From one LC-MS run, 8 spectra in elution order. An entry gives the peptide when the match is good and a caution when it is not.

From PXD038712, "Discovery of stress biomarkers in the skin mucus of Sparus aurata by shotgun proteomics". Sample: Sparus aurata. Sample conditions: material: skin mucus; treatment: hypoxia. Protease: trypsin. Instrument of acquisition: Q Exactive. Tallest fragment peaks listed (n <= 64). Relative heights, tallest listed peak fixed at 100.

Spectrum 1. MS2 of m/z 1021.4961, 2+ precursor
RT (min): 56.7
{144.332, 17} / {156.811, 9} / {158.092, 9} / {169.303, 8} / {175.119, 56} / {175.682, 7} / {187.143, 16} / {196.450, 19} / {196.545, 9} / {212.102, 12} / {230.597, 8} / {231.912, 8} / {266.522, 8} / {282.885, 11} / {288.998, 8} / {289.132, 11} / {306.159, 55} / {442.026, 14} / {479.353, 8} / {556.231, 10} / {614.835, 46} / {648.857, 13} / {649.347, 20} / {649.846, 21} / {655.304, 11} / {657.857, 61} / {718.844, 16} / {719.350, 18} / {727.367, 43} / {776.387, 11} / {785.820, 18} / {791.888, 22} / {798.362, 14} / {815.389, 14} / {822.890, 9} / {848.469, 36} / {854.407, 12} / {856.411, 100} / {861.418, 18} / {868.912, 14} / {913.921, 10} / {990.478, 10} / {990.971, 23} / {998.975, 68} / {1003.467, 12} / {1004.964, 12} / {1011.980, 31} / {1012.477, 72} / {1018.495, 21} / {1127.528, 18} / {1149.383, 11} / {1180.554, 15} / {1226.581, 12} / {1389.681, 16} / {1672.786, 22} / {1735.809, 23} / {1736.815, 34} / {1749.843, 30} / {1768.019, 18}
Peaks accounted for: 175.119 -> y1 +R | 306.159 -> y2 +M | 861.418 -> y7 | 990.478 -> y8 +E | 1127.528 -> y9 +H | 1226.581 -> y10 +V | 727.367 -> y12++ +AR | 791.888 -> y13++ +E | 856.411 -> y14++ +E | 913.921 -> y15++ +D | 815.389 -> b7 | 1180.554 -> b10 +VHE | 718.844 -> b12++ +QQ | 1735.809 -> b15 +LGE | 158.092 -> y1-NH3 | 289.132 -> y2-NH3 | 798.362 -> b7-NH3 | 187.143 -> a2 | 1011.980 -> precursor-H2O++ | 1012.477 -> precursor-NH3++ | 719.350 -> b12++ 13C | 1736.815 -> b15 13C
Best candidate: TLDEEARVHEQQLGEMR isolated at M+1 - almost certain, 99%
Chemical formula: C83H137N27O31S

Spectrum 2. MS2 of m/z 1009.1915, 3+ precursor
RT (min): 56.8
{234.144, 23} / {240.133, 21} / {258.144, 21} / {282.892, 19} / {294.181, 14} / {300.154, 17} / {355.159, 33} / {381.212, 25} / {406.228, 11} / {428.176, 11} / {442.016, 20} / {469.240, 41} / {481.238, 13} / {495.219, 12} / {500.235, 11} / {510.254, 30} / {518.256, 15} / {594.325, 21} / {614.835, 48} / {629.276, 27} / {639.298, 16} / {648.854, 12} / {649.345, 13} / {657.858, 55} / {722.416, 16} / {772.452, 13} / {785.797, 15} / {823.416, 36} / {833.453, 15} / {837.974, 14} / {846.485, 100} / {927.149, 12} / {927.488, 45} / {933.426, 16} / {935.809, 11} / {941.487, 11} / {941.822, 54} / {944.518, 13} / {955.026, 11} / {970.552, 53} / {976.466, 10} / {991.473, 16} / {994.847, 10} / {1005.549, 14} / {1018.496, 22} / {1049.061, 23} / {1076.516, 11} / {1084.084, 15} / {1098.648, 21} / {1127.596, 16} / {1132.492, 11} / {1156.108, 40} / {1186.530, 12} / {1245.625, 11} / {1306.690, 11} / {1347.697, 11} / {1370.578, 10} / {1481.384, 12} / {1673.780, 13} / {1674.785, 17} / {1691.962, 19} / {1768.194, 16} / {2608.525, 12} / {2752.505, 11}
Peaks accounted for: 234.144 -> y2 +SK | 406.228 -> y4 +TA | 772.452 -> y8 | 970.552 -> y10 +PT | 1098.648 -> y11 +K | 1691.962 -> y17 | 846.485 -> y17++ | 1084.084 -> y22++ | 1127.596 -> y23++ +S | 1156.108 -> y24++ +G | 300.154 -> b3 +TTP | 837.974 -> y17-NH3++ | 1186.530 -> b13-NH3 | 1018.496 -> b21-H2O++ | 240.133 -> int. PAA | 355.159 -> int. PAAD | 481.238 -> int. PPTAN | 594.325 -> int. PPTANI
Best candidate: TTPAADRGSASTSEPPTANIKPTPVVATASK isolated at M+2 - highly likely, 90%
Chemical formula: C128H215N37O47

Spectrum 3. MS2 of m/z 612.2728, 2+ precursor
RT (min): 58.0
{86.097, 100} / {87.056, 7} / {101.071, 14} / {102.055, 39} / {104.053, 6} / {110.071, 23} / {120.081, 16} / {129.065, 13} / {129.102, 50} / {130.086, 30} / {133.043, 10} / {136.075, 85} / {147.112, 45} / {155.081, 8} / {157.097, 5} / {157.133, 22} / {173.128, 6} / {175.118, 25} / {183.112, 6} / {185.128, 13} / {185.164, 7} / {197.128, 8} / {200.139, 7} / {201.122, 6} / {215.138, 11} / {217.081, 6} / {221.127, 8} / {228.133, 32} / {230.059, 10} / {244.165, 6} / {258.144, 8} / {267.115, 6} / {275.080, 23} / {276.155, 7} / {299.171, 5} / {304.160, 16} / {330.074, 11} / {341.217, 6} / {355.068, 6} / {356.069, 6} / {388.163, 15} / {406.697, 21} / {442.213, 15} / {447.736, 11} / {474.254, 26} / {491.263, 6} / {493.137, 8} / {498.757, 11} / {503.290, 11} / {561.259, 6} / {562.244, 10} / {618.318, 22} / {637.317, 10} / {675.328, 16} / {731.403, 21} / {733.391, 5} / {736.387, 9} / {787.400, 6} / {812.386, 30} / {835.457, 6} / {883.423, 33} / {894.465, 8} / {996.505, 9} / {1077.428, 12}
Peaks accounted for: 147.112 -> y1 +K | 276.155 -> y2 +E | 503.290 -> y4 +RA | 618.318 -> y5 +D | 731.403 -> y6 +L | 894.465 -> y7 +Y | 447.736 -> y7++ | 330.074 -> b3 +C[Pyro-carbamidomethyl]GE | 493.137 -> b4 +Y | 1077.428 -> b9 | 129.102 -> y1-H2O | 130.086 -> y1-NH3 | 258.144 -> y2-H2O | 86.097 -> imm. L/I | 102.055 -> imm. E | 136.075 -> imm. Y
Best candidate: C[Pyro-carbamidomethyl]GEYLDRAEK - more likely than not, 70%

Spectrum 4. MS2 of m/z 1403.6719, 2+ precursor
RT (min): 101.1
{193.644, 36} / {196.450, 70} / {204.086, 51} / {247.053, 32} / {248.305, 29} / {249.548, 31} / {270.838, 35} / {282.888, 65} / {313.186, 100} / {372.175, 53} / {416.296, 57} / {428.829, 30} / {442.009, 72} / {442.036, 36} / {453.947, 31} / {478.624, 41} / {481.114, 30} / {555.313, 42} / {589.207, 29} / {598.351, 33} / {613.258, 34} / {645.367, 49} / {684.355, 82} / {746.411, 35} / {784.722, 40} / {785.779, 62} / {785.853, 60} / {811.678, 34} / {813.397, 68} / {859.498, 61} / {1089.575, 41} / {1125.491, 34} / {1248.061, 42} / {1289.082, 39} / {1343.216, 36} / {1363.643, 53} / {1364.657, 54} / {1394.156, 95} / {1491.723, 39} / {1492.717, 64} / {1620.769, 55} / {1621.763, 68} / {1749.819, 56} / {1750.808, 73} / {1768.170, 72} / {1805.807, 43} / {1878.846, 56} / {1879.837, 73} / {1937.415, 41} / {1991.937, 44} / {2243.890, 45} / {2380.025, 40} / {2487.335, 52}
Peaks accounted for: 416.296 -> y3 +RLK | 645.367 -> y5 +ND | 746.411 -> y6 +T | 859.498 -> y7 +L | 1089.575 -> y9 +TE | 1363.643 -> y11 +C[Carbamidomethyl]N | 1491.723 -> y12 +Q | 1620.769 -> y13 +E | 1749.819 -> y14 +E | 1878.846 -> y15 +E | 1991.937 -> y16 +L | 313.186 -> b3 +IAQ | 555.313 -> b5 +LE | 684.355 -> b6 +E | 813.397 -> b7 +E | 1394.156 -> precursor-NH3++ | 372.175 -> int. LEE | 1364.657 -> y11 13C | 1492.717 -> y12 13C | 1621.763 -> y13 13C | 1750.808 -> y14 13C | 1879.837 -> y15 13C
Best candidate: IAQLEEELEEEQC[Carbamidomethyl]NTELTNDRLK isolated at M+2 - almost certain, 98%
Chemical formula: C115H190N32O47S

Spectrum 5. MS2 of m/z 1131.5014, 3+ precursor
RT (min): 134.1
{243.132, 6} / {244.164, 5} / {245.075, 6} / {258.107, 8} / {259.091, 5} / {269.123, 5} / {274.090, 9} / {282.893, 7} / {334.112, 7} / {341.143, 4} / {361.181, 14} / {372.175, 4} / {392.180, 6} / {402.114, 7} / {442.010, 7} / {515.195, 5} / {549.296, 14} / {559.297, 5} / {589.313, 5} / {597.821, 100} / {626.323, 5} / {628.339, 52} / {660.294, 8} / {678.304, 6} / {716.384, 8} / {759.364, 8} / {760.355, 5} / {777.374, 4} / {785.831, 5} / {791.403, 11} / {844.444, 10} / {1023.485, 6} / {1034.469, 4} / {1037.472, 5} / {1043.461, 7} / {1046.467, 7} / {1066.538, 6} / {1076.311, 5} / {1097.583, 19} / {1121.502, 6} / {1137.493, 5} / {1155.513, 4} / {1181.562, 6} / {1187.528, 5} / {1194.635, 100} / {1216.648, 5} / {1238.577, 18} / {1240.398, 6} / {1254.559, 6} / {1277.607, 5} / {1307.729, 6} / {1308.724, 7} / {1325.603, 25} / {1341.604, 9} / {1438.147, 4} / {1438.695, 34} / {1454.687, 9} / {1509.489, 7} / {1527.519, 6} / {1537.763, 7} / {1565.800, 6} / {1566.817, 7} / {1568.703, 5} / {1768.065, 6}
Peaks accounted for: 244.164 -> y2 +PK | 716.384 -> y6 | 844.444 -> y7 +Q | 1097.583 -> y10 +PGV | 549.296 -> y10++ | 1194.635 -> y11 +P | 597.821 -> y11++ | 1307.729 -> y12 +L | 1565.800 -> y14 +EE | 258.107 -> b2 +QE | 1240.398 -> b10 | 1527.519 -> b13 +TEG | 589.313 -> y11-NH3++ | 341.143 -> b3-H2O | 1076.311 -> b9-NH3 | 1509.489 -> b13-H2O | 243.132 -> int. IE | 259.091 -> int. EE | 372.175 -> int. IEE | 1308.724 -> y12 13C
Best candidate: QETC[Carbamidomethyl]DNDDDFTEGWIEELPPGVQGC[Carbamidomethyl]VRPK isolated at M+1 - highly likely, 90%
Chemical formula: C143H215N39O53S2

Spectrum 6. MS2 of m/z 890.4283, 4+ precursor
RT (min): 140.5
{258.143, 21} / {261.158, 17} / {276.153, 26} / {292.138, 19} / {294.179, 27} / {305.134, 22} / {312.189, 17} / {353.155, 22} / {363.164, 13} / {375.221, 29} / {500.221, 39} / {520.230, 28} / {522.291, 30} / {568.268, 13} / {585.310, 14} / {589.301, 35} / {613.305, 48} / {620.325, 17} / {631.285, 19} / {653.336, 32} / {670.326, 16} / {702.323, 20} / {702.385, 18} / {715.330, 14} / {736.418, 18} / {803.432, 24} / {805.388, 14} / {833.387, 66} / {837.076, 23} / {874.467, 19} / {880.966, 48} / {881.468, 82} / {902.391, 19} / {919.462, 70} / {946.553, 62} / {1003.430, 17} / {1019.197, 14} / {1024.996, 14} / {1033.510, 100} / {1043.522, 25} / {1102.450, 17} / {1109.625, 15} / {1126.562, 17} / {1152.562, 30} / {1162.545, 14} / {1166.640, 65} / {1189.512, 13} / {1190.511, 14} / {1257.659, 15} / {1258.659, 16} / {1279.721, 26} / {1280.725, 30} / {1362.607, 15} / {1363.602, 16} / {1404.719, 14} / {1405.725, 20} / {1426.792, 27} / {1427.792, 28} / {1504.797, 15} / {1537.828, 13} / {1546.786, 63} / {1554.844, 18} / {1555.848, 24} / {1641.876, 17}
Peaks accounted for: 589.301 -> y5 | 702.385 -> y6 +L | 803.432 -> y7 +T | 874.467 -> y8 +A | 1546.786 -> y14 | 919.462 -> y17++ +PGH | 613.305 -> y17+++ | 1033.510 -> y19++ +PM | 261.158 -> b2 +IF | 1162.545 -> b11 | 1024.996 -> y19-NH3++ | 1362.607 -> b13-H2O | 292.138 -> int. PGH | 363.164 -> int. FSQ | 520.230 -> int. PMPGH | 568.268 -> int. PGVNAE | 1363.602 -> b13-H2O 13C
Best candidate: IFPGVNAEGYNMSIPMPGHPVNFSQATLSQAQR - highly likely, 90%
Chemical formula: C157H240N44O47S2

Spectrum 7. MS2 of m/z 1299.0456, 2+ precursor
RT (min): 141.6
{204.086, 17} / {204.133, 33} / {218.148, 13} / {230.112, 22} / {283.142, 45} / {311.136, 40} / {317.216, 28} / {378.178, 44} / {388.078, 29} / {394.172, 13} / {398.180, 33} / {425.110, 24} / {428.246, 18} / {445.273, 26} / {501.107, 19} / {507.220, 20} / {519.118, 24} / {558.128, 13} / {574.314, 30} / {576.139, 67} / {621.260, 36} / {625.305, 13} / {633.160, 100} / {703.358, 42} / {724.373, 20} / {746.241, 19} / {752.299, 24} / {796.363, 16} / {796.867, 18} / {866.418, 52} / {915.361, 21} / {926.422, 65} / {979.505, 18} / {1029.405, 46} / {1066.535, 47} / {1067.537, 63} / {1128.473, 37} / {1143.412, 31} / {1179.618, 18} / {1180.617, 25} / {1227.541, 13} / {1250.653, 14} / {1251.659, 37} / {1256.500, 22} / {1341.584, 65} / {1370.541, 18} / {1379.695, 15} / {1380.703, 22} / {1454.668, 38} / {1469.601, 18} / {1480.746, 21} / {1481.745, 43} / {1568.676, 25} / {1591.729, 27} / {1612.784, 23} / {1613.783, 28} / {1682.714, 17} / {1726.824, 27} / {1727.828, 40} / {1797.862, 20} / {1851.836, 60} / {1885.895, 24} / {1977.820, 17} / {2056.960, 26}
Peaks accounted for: 218.148 -> y2 +AK | 378.178 -> y3 +C[Carbamidomethyl] | 507.220 -> y4 +E | 621.260 -> y5 +N | 752.299 -> y6 +M | 915.361 -> y7 +Y | 1029.405 -> y8 +N | 1128.473 -> y9 +V | 1227.541 -> y10 +V | 1341.584 -> y11 +N | 1454.668 -> y12 +I | 1591.729 -> y13 +H | 796.363 -> y13++ | 1851.836 -> y15 +PY | 926.422 -> y15++ | 388.078 -> b3 +C[Pyro-carbamidomethyl]DE | 519.118 -> b4 +M | 576.139 -> b5 +G | 633.160 -> b6 +G | 746.241 -> b7 +I | 1143.412 -> b10 +PYH | 1256.500 -> b11 +I | 1370.541 -> b12 +N | 1469.601 -> b13 +V | 1568.676 -> b14 +V | 1682.714 -> b15 +N | 501.107 -> b4-H2O | 558.128 -> b5-H2O | 398.180 -> int. PYH | 625.305 -> int. PYHIN | 724.373 -> int. PYHINV | 796.867 -> y13++ 13C
Best candidate: C[Pyro-carbamidomethyl]DEMGGIPYHINVVNYMNEC[Carbamidomethyl]AK - more likely than not, 70%

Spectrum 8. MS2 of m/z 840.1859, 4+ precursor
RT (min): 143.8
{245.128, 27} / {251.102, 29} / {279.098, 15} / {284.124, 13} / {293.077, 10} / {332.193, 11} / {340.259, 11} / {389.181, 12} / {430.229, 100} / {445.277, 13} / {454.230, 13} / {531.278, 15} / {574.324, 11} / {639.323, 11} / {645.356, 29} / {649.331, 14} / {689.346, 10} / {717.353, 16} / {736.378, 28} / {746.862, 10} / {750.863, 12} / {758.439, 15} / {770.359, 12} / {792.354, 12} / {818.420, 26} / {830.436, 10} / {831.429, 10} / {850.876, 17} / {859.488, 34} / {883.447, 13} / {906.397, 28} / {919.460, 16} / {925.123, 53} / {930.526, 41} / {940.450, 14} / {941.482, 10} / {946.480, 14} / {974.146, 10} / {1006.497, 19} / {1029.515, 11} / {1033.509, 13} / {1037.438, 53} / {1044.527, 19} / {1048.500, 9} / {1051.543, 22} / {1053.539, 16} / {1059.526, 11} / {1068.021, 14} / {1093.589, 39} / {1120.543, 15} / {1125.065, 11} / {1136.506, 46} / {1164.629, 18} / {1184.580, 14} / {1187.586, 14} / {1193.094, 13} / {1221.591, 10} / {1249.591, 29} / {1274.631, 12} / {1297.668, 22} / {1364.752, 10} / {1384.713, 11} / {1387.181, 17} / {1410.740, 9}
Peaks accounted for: 430.229 -> y4 | 531.278 -> y5 +T | 792.354 -> y7 +C[Carbamidomethyl]T | 906.397 -> y8 +N | 1037.438 -> y9 +M | 1136.506 -> y10 +V | 1249.591 -> y11 +L | 689.346 -> y12++ +K | 746.862 -> y13++ +D | 1068.021 -> y19++ | 1193.094 -> y21++ +HL | 1274.631 -> y22++ +Y | 1387.181 -> y24++ +PQ | 925.123 -> y24+++ | 974.146 -> y25+++ +F | 1006.497 -> y26+++ +P | 340.259 -> b3 +III | 1184.580 -> y21-NH3++ | 284.124 -> int. PGE | 389.181 -> int. PQY | 639.323 -> int. PQYHL | 770.359 -> int. PFPQYH
Best candidate: IIIPFPQYHLTAEIIDDKLVMNC[Carbamidomethyl]TTPGEK isolated at M+1 - almost certain, 98%
Chemical formula: C152H242N36O45S2